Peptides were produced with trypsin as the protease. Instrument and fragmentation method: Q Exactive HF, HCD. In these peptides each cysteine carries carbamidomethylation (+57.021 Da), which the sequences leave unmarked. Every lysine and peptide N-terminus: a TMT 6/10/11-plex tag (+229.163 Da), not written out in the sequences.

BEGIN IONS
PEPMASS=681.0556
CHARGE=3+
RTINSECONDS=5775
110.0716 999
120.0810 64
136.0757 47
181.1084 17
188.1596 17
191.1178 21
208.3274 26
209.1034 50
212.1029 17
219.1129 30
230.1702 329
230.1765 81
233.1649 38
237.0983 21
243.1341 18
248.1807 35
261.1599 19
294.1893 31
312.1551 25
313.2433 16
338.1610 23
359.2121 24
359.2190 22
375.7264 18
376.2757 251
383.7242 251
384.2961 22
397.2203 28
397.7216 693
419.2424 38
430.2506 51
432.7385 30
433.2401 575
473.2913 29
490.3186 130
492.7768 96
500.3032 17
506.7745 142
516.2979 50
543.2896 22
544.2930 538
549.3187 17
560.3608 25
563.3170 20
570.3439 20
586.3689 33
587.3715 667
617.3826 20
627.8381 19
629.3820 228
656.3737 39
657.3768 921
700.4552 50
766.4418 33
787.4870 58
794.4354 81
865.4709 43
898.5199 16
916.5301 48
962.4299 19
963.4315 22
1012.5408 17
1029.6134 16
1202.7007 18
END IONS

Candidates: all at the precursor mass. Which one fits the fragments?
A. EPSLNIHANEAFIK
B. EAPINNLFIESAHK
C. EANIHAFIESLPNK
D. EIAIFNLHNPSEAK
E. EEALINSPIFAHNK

The answer is C. Per candidate, the matched b and y ions number 4 for A, 3 for B, 20 for C, 2 for D and 3 for E.

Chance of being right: 99%
Fragment matches: 110.07 imm(H) | 120.08 imm(F) | 181.11 int HA-CO | 191.12 int AF-CO | 209.10 int HA | 212.10 int PN | 219.11 int AF | 230.17 whole tag | 233.16 int FI-CO | 243.13 int IE | 261.16 int FI | 294.19 y3 2+ | 359.21 b1 | 376.28 y1 | 397.72 b5 2+ | 430.25 b2 | 433.24 b6 2+ | 473.29 y2-NH3 | 490.32 y2 | 506.77 b7 2+ | 516.30 a3 | 544.29 b3 | 563.32 b8 2+ | 570.34 y3-NH3 | 587.37 y3 | 627.84 b9 2+ | 629.38 a4 | 657.38 b4 | 700.46 y4 | 766.44 a5 | 787.49 y5 | 794.44 b5 | 865.47 b6 | 898.52 y6-H2O | 916.53 y6 | 1012.54 b7 | 1029.61 y7